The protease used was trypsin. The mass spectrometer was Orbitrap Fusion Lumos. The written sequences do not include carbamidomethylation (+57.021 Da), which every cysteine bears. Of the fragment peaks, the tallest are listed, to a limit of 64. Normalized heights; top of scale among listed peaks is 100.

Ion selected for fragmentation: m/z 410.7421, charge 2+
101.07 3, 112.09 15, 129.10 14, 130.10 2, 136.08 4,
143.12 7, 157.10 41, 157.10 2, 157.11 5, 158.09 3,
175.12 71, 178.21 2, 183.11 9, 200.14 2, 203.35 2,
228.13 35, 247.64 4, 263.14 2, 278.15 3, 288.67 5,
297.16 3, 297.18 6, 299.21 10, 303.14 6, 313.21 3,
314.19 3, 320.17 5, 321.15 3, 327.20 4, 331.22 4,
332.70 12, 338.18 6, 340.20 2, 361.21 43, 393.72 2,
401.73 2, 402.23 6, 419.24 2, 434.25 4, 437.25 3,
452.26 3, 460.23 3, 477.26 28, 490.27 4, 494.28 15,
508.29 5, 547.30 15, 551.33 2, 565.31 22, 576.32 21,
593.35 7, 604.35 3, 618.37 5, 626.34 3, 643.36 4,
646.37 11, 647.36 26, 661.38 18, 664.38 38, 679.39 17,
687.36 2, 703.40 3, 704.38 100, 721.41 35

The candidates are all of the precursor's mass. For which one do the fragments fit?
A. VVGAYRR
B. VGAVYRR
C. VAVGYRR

B, VGAVYRR.

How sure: secure
Peak assignments: 112.09 Imm-R-NH3 | 129.10 a2 | 136.08 Imm-Y | 157.10 b2 | 157.11 y1-H2O | 158.09 y1-NH3 | 175.12 y1 | 200.14 a3 | 228.13 b3 | 263.14 int(VY) | 288.67 y4-NH3^2 | 297.18 y4^2 | 299.21 a4 | 313.21 y2-H2O | 314.19 y2-NH3 | 320.17 int(YR) | 327.20 b4 | 331.22 y2 | 332.70 y5^2 | 361.21 y6^2 | 401.73 prec-H2O^2 | 402.23 prec-NH3^2 | 419.24 int(VYR) | 477.26 y3-NH3 | 490.27 int(AVYR) | 494.28 y3 | 576.32 y4-NH3 | 593.35 y4 | 618.37 a6 | 646.37 b6 | 647.36 y5-NH3 | 704.38 y6-NH3 | 721.41 y6